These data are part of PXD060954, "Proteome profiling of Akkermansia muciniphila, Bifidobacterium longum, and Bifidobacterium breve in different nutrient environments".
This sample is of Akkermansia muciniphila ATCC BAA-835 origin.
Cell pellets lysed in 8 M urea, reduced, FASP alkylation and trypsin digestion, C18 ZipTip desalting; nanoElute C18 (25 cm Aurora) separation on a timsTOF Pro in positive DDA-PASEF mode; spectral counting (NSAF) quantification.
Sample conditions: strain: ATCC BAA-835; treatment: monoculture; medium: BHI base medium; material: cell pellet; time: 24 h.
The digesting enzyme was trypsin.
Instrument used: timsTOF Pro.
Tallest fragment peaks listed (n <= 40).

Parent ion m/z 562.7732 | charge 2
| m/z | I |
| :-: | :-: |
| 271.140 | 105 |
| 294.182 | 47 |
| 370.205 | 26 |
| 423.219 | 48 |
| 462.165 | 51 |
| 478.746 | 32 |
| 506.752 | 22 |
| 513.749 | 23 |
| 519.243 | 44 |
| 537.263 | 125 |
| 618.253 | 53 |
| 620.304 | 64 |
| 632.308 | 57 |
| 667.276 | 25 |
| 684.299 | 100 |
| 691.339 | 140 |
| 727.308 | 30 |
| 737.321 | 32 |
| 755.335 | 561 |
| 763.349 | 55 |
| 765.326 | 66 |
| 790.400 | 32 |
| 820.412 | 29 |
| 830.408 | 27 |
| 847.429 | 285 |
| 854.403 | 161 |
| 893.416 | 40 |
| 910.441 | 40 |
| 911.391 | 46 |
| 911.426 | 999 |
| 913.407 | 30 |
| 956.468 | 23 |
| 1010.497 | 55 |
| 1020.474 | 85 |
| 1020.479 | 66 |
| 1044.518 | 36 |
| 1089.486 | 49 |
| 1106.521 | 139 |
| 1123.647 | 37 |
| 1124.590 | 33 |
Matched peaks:
294.182	y2
423.219	y3
537.263	y4
684.299	y5
755.335	y6
854.403	y7
911.426	y8
1010.497	y9
271.140	b3
370.205	b4
620.304	y5-64
667.276	y5-17
691.339	y6-64
737.321	y6-18
790.400	y7-64
847.429	y8-64
893.416	y8-18
462.165	AM[Oxidation]NE internal
Sequence: NVGVAM[Oxidation]NEFK
Certainty: 0.99
Mods: oxidation on M6 | Formula: C48H77N13O16S | Precursor error: -1.2 ppm | Matched intensity: 74% | Protein match: Prepilin-type N-terminal cleavage/methylation domain-containing protein (Amuc_0394, B2UNC1)